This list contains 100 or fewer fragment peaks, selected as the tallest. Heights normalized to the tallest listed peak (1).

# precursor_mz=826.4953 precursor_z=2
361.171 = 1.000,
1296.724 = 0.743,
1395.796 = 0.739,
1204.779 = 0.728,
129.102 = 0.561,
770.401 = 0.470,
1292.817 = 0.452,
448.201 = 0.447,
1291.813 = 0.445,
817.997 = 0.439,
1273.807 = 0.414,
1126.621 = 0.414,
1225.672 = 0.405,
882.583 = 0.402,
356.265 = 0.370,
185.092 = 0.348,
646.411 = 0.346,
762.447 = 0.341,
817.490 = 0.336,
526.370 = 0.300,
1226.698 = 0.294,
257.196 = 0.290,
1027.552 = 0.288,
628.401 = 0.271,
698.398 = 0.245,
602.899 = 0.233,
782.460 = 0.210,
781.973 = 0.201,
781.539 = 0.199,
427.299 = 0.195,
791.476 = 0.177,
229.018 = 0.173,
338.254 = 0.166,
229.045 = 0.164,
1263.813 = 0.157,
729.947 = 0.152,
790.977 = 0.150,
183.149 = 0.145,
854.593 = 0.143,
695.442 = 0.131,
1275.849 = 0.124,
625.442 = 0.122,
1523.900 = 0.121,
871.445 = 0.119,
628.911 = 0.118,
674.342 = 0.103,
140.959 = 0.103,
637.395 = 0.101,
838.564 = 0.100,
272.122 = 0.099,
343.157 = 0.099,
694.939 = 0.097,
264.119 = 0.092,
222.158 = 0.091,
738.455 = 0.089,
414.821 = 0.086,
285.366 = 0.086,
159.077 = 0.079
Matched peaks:
mz,ion
264.119,y3
361.171,y4
448.201,y5
770.401,y8
871.445,y9
1027.552,y10
1126.621,y11
1225.672,y12
1296.724,y13
1395.796,y14
698.398,y14++
1523.900,y15
762.447,y15++
257.196,b2
356.265,b3
427.299,b4
526.370,b5
625.442,b6
781.539,b7
882.583,b8
1204.779,b11
602.899,b11++
1291.813,b12
646.411,b12++
694.939,b13++
738.455,b14++
781.973,b15++
159.077,y2-H2O
343.157,y4-H2O
338.254,b3-H2O
1273.807,b12-H2O
729.947,b14-NH3++
854.593,a8
817.490,precursor-H2O++
185.092,SP internal
272.122,SPS internal
695.442,b13++ isotope
817.997,precursor-H2O++ isotope
1292.817,b12 isotope
Shortlist:
1. KKVAVVRTPPKSPSSA (very high)
Molecular formula: C73H130N22O21
Intensity explained: 79%
Cleavages seen: 13 of 15
From protein: Microtubule-associated protein tau (MAPT, P10636)
Position in protein: 541-556
Organism: Homo sapiens
Residues whose order the peaks leave open: P9-K11

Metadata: The sample was obtained from Homo sapiens. Experimental condition: material: frontal cortex; clinical group: Alzheimer's disease. Protease: Lys-N. For these measurements the instrument was Orbitrap Eclipse and fragmentation was done by HCD.